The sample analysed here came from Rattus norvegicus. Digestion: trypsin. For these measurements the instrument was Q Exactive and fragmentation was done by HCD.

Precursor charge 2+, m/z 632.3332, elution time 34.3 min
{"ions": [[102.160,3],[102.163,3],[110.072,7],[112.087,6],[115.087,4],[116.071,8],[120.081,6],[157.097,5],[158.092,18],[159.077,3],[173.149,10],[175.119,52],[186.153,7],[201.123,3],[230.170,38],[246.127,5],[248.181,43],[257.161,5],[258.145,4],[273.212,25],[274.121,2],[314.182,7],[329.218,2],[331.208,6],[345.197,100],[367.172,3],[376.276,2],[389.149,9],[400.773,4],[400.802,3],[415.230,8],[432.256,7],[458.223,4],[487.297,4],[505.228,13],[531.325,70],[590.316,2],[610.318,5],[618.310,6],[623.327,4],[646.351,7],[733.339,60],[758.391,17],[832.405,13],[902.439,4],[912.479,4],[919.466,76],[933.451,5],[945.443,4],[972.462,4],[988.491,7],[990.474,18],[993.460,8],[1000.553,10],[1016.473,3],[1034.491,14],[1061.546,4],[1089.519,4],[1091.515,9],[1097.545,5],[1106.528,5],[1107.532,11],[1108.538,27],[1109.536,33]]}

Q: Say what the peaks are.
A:
  175.12 y1 +R
  331.21 y3 +GV
  432.26 y4 +T
  531.33 y5 +V
  646.35 y6 +D
  919.47 y8 +C[Carbamidomethyl]I
  345.20 b1 +[TMT6plex]-N[Deamidated]
  505.23 b2 +C[Carbamidomethyl]
  618.31 b3 +I
  733.34 b4 +D
  832.41 b5 +V
  933.45 b6 +T
  990.47 b7 +G
  158.09 y1-NH3
  257.16 y2-NH3
  314.18 y3-NH3
  415.23 y4-NH3
  902.44 y8-NH3
  972.46 b7-H2O
  590.32 a3
  623.33 parent-H2O++
  157.10 internal GV
  159.08 internal TG
  201.12 internal VT
  246.13 internal C[Carbamidomethyl]I-CO
  258.15 internal VTG
  274.12 internal C[Carbamidomethyl]I
  389.15 internal C[Carbamidomethyl]ID
  112.09 Imm-R-NH3
  230.17 tag ion

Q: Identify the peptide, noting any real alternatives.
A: [TMT6plex]-N[Deamidated]C[Carbamidomethyl]IDVTGVR
Confidence: firm

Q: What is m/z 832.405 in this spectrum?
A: m/z 832.405 corresponds to b5, i.e. the first 5 residues (NCIDV), charge 1+.